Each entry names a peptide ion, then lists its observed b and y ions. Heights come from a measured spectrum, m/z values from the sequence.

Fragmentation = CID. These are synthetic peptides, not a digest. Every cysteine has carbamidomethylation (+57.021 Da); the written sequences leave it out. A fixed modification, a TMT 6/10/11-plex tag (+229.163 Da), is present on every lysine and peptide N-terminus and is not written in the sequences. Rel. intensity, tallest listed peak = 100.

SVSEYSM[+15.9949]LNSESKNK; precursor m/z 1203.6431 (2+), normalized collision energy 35
376.2757, 12 y(1)+
490.3187, 7 y(2)+
503.3027, 5 b(3)+
632.3453, 22 b(4)+
689.4088, 5 y(8)++
762.9265, 5 y(9)++
795.4086, 22 b(5)+
806.4424, 5 y(10)++
847.5765, 22 y(3)+
882.4406, 20 b(6)+
887.9741, 17 y(11)++
934.6086, 37 y(4)+
952.4954, 5 y(12)++
996.0114, 5 y(13)++
1016.0089, 22 b(14)++
1029.4761, 17 b(7)+
1045.5457, 20 y(14)++
1063.6511, 5 y(5)+
1142.5601, 32 b(8)+
1150.6832, 100 y(6)+
1256.6030, 17 b(9)+
1264.7262, 20 y(7)+
1343.6350, 5 b(10)+
1377.8102, 15 y(8)+
1472.6776, 22 b(11)+
1524.8456, 12 y(9)+
1611.8777, 12 y(10)+
1774.9409, 10 y(11)+
1916.9675, 2 b(13)+

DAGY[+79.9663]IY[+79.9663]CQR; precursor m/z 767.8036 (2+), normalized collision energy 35
303.1775, 10 y(2)+
345.1971, 95 b(1)+
410.1646, 2 y(5)++
416.2343, 25 b(2)+
463.2082, 19 y(3)+
473.2557, 28 b(3)+
531.6794, 4 y(6)++
560.1901, 4 y(7)++
595.7087, 7 y(8)++
706.2379, 44 y(4)+
716.2854, 53 b(4)+
819.3219, 26 y(5)+
829.3694, 34 b(5)+
1062.3516, 17 y(6)+
1072.3992, 30 b(6)+
1119.3730, 41 y(7)+
1190.4102, 100 y(8)+
1232.4298, 14 b(7)+
1360.4883, 27 b(8)+

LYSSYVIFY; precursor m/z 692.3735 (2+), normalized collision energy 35
329.1496, 53 y(2)+
442.2336, 10 y(3)+
506.3176, 3 b(2)+
541.3021, 3 y(4)+
593.3496, 5 b(3)+
843.4450, 8 b(5)+
942.5134, 38 b(6)+
1055.5974, 100 b(7)+
1202.6659, 2 b(8)+

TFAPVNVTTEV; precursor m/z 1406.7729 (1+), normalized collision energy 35
478.2863, 23 b(2)+
548.2926, 2 y(5)+
549.3234, 69 b(3)+
646.3762, 8 b(4)+
745.4446, 38 b(5)+
858.4567, 12 y(8)+
859.4875, 84 b(6)+
929.4938, 5 y(9)+
958.5559, 100 b(7)+
1059.6036, 44 b(8)+
1076.5623, 2 y(10)+
1160.6512, 27 b(9)+
1289.6938, 87 b(10)+

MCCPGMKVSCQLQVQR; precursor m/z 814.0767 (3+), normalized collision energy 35
303.1775, 5 y(2)+
322.1979, 2 y(5)++
361.2107, 10 b(1)+
402.2459, 8 y(3)+
509.7585, 2 y(8)++
521.2413, 12 b(2)+
530.3045, 12 y(4)+
559.2928, 5 y(9)++
643.3886, 12 y(5)+
662.3259, 100 b(7)++
681.2720, 27 b(3)+
711.8602, 58 b(8)++
737.9217, 25 y(10)++
755.3762, 38 b(9)++
771.4471, 32 y(6)+
778.3248, 43 b(4)+
803.4420, 10 y(11)++
831.9527, 12 y(12)++
835.3462, 25 b(5)+
880.4791, 58 y(13)++
899.4208, 45 b(11)++
931.4778, 67 y(7)+
955.9628, 35 b(12)++
960.4944, 27 y(14)++
966.3867, 10 b(6)+
1018.5098, 52 y(8)+
1019.9921, 67 b(13)++
1040.5098, 75 y(15)++
1069.5262, 40 b(14)++
1117.5782, 52 y(9)+
1133.5555, 62 b(15)++
1323.6447, 5 b(7)+
1474.8362, 5 y(10)+

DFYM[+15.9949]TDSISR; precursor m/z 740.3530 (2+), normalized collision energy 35
289.1506, 1 y(5)++
345.1971, 32 b(1)+
375.2350, 3 y(3)+
462.2671, 100 y(4)+
492.2656, 9 b(2)+
494.7238, 2 y(8)++
568.2581, 3 y(9)++
577.2940, 5 y(5)+
655.3289, 14 b(3)+
678.3417, 3 y(6)+
802.3643, 4 b(4)+
825.3771, 6 y(7)+
903.4120, 5 b(5)+
988.4404, 9 y(8)+
1018.4389, 73 b(6)+
1105.4709, 5 b(7)+
1135.5088, 31 y(9)+
1218.5551, 5 b(8)+
1305.5870, 7 b(9)+

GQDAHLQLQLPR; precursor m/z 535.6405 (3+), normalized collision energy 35
175.1190, 6 y(1)+
272.1717, 18 y(2)+
287.1917, 3 b(1)+
369.6902, 85 b(5)++
377.7321, 4 y(6)++
385.2558, 18 y(3)+
415.2502, 8 b(2)+
426.2323, 45 b(6)++
434.2742, 14 y(7)++
490.2616, 74 b(7)++
502.8036, 35 y(8)++
513.3143, 61 y(4)+
538.3222, 1 y(9)++
546.8036, 15 b(8)++
595.8356, 8 y(10)++
601.3143, 67 b(4)+
610.8329, 38 b(9)++
626.3984, 66 y(5)+
659.8649, 2 y(11)++
667.3749, 18 b(10)++
715.9013, 9 b(11)++
738.3732, 27 b(5)+
754.4570, 100 y(6)+
851.4573, 7 b(6)+
867.5411, 69 y(7)+
1004.6000, 1 y(8)+

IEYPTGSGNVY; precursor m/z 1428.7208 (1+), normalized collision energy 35
472.2969, 26 b(2)+
596.2675, 3 y(6)+
635.3602, 48 b(3)+
732.4130, 5 b(4)+
794.3679, 26 y(8)+
833.4606, 17 b(5)+
890.4821, 12 b(6)+
957.4312, 17 y(9)+
977.5141, 20 b(7)+
1034.5356, 11 b(8)+
1086.4739, 3 y(10)+
1148.5785, 76 b(9)+
1247.6470, 100 b(10)+